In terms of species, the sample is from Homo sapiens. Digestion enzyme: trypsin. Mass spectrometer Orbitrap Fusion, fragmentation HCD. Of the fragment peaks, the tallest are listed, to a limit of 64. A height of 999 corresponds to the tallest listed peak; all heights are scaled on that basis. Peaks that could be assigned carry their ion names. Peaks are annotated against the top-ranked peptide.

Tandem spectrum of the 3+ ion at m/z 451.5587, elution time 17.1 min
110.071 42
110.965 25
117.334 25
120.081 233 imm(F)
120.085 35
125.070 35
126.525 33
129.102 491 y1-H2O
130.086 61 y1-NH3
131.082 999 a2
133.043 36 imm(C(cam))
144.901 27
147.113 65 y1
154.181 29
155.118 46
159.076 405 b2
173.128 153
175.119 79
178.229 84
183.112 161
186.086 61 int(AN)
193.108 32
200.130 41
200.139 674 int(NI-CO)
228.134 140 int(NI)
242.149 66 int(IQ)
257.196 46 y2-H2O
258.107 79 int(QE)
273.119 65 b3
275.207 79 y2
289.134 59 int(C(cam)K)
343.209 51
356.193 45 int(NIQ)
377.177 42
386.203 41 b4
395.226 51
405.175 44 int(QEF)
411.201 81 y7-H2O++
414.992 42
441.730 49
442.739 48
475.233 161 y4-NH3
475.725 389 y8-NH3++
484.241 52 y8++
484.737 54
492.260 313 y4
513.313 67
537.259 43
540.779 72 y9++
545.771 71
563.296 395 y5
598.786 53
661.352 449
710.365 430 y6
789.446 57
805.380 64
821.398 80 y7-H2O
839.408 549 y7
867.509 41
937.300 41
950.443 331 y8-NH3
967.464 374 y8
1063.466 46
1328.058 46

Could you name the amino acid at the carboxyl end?
K, that is, lysine.

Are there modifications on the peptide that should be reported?
Yes. To be listed: carbamidomethylation on C10.

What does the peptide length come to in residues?
12 residues long.

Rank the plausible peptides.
{"SANIQEFAGC(cam)KK": "99%"}